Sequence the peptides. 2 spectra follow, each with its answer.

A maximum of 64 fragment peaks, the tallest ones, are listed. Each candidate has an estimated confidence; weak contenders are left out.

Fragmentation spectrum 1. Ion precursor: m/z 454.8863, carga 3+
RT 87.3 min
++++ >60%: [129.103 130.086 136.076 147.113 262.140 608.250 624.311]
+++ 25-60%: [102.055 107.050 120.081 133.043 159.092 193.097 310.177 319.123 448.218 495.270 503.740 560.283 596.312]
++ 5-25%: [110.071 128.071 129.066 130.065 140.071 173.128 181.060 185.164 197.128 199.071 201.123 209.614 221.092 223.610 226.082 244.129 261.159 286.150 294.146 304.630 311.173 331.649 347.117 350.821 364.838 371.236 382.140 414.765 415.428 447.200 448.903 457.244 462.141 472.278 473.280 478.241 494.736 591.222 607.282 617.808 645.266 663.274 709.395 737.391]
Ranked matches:
* ENLREIC[Carbamidomethyl]WDK: high, 99%
Peaks accounted for: [(147.113, "y(1) +K"), (262.140, "y(2) +D"), (448.218, "y(3) +W"), (608.250, "y(4) +C[Carbamidomethyl]"), (304.630, "y(4)²⁺"), (503.740, "y(7)²⁺ +REI"), (560.283, "y(8)²⁺ +L"), (129.103, "y(1)-H2O"), (130.086, "y(1)-NH3"), (244.129, "y(2)-H2O"), (591.222, "y(4)-NH3"), (494.736, "y(7)-H2O²⁺"), (226.082, "b(2)-H2O"), (495.270, "b(4)-H2O"), (624.311, "b(5)-H2O"), (737.391, "b(6)-H2O"), (102.055, "a(1)"), (286.150, "internal RE"), (319.123, "internal C[Carbamidomethyl]W-CO"), (347.117, "internal C[Carbamidomethyl]W"), (462.141, "internal C[Carbamidomethyl]WD"), (133.043, "immonium C(cam)"), (159.092, "immonium W")]

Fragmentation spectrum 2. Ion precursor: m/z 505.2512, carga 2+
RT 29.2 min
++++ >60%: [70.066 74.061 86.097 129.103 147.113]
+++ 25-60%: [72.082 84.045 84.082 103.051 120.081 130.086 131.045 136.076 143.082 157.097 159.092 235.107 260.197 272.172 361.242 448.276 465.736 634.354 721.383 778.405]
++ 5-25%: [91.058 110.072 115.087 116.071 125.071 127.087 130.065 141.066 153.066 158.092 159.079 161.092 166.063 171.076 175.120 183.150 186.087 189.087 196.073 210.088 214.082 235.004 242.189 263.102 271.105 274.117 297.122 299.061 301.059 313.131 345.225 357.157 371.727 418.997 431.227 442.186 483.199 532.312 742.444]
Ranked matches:
* [Carbamyl]-STGSWSTLK: high, 99%
Peaks accounted for: [(147.113, "y(1) +K"), (260.197, "y(2) +L"), (361.242, "y(3) +T"), (448.276, "y(4) +S"), (634.354, "y(5) +W"), (721.383, "y(6) +S"), (778.405, "y(7) +G"), (131.045, "b(1) +[Carbamyl]-S"), (129.103, "y(1)-H2O"), (130.086, "y(1)-NH3"), (431.227, "y(8)-H2O²⁺"), (214.082, "b(2)-H2O"), (271.105, "b(3)-H2O"), (103.051, "a(1)"), (74.061, "immonium T"), (84.082, "immonium K-NH3"), (86.097, "immonium L/I"), (159.092, "immonium W")]

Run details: Organism of origin: Homo sapiens. Digestion: trypsin. Fragmentation mode: HCD.